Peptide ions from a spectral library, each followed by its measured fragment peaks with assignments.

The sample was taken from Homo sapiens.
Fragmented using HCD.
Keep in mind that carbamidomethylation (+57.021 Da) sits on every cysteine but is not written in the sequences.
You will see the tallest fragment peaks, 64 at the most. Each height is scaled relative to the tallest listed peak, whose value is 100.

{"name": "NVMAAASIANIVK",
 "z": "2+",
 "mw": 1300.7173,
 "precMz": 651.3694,
 "mz": [110.072,120.082,127.087,129.103,130.087,136.077,141.103,143.119,147.114,159.092,169.098,169.135,171.114,173.129,175.091,175.120,183.114,183.150,186.089,186.125,187.145,197.129,199.181,200.140,201.125,202.083,212.104,214.120,215.140,226.120,228.135,246.182,271.178,274.122,285.158,288.204,297.156,299.173,325.189,328.132,341.019,345.161,355.072,359.030,361.120,392.196,401.289,416.201,416.260,473.310,499.785,529.352,531.293,544.352,641.367,644.375,657.425,744.465,815.499,860.399,886.540,957.582,998.567,1088.625],
 "I": [14,25,6,36,10,17,16,4,20,5,16,5,12,6,5,28,6,5,5,100,10,9,5,4,12,4,4,53,17,5,11,12,5,6,6,13,4,12,6,7,9,29,6,27,5,4,5,5,5,11,4,9,5,17,5,13,9,17,14,11,24,17,9,27],
 "assignment": ["","","","y1-H2O","y1-NH3","","","","y1","","","","","internal-SI-CO","","","internal-SI-H2O","","internal-AN","a2","","","","internal-NI-CO","internal-SI","","","b2","","","internal-NI","y2","","internal-MAA","","","","internal-IAN","","b3-NH3","","b3","","","","","","b4","","y4","","","","y5","","","y6","y7","y8","","y9","y10","","y11"]}
Confidence: confident, 99%

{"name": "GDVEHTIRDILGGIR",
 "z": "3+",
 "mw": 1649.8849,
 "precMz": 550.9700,
 "mz": [101.072,102.056,110.072,120.081,127.051,129.103,130.066,130.087,136.076,141.103,145.061,147.114,150.092,155.118,159.093,173.056,173.129,175.119,178.087,183.113,185.165,187.109,199.182,200.140,201.125,204.135,207.113,213.161,217.098,226.119,228.135,229.119,233.165,235.108,261.160,267.111,272.126,288.205,317.220,330.182,402.248,411.580,417.584,418.255,450.276,454.599,493.621,506.819,512.246,515.335,532.298,533.288,544.970,545.297,557.343,604.325,616.865,625.872,681.385,690.393,739.929,751.393,864.483,952.510],
 "I": [5,8,63,100,7,27,5,15,28,7,7,19,8,7,8,9,12,26,7,9,15,7,6,27,11,10,13,6,7,6,7,7,6,19,6,9,8,5,5,12,13,7,20,5,6,6,17,11,11,9,7,21,21,11,35,29,7,65,9,42,13,21,8,7],
 "assignment": ["","immonium E","immonium H","","","","","","","","a2","","","","","b2","","y1","","","","","","","","","","","","","internal-LGG","","","","","","b3","y2","","","y4","","","","y8^2","","y13^3","y9^2","b9^2","y5","","","precursor-H2O^3","precursor-NH3^3","y10^2","","y11-H2O^2","y11^2","y12-H2O^2","y12^2","y13^2","","",""]}
Confidence: confident, 99%

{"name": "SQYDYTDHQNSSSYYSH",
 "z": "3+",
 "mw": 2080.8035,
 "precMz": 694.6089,
 "mz": [101.071,102.055,104.053,105.066,110.071,119.049,126.055,129.102,136.075,137.116,140.070,147.112,156.076,158.081,164.034,171.076,181.060,185.091,188.102,195.075,197.103,199.071,200.102,203.102,213.086,215.138,216.097,225.098,231.096,237.122,243.109,243.133,247.108,251.102,266.123,279.097,330.142,336.118,358.139,376.148,379.161,406.171,436.186,488.178,489.187,505.206,507.207,605.244,620.230,691.265,713.287,743.291,794.814,795.298,812.313,822.307,830.325,923.339,927.347,934.357,944.359,994.346,995.364,1055.399],
 "I": [3,3,2,48,47,5,4,3,100,5,6,4,74,3,8,3,21,6,4,2,2,12,4,7,8,6,54,19,4,5,42,7,6,10,2,8,2,11,2,4,2,12,4,7,2,21,2,4,6,8,2,2,4,7,4,5,4,2,2,4,3,8,5,4],
 "assignment": ["immonium Q","","","","immonium H","","","","immonium Y","","","","y1","","","","","","a2","","","b2-NH3","","","","","b2","y2-H2O","","","y2","","","internal-SY","internal-HQ","internal-YD","internal-QNS","","","internal-NSSS","b3","y3","","","","","","y10^2","","","y12^2","y6","y13^2","","y7-H2O","","y7","","y8-NH3","","y8","","","y9-NH3"]}
Confidence: confident, 99%

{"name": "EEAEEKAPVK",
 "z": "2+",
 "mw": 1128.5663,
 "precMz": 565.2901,
 "mz": [129.102,130.086,147.112,169.133,173.092,195.075,197.128,201.087,213.086,231.097,240.133,241.081,246.181,256.003,259.091,279.018,284.009,284.123,312.118,330.129,343.233,370.997,389.007,391.723,396.259,414.270,436.247,441.159,453.974,455.963,458.223,459.172,464.961,465.958,478.977,479.965,483.989,491.764,496.992,500.767,507.970,509.005,509.992,520.995,529.260,542.363,547.276,556.284,556.698,570.198,590.900,653.398,671.406,698.309,725.380,751.319,769.334,787.347,800.448,866.379,871.485,937.468,965.461,983.463],
 "I": [15,15,30,2,2,5,2,15,7,18,3,16,3,10,20,4,18,6,14,6,22,13,6,5,4,20,27,6,2,6,2,2,2,8,2,8,1,5,7,7,16,2,6,9,5,15,7,100,2,2,2,3,19,2,3,6,20,8,17,2,34,2,9,6],
 "assignment": ["y1-H2O","y1-NH3","y1","internal-PV-CO","internal-EA-CO","","internal-PV","internal-EA","","a2","","b2-H2O","y2","","b2","","","","b3-H2O","b3","y3","","","y7-H2O^2","y4-H2O","y4","y8^2","b4-H2O","","","internal-AEEK","b4","","","","","","y9-H2O^2","","y9^2","","","","","","y5","","precursor-H2O^2","","b5-H2O","","y6-H2O","y6","","","","b7-H2O","b7","y7","b8-H2O","y8","","b9-H2O","b9"]}
Confidence: confident, 99%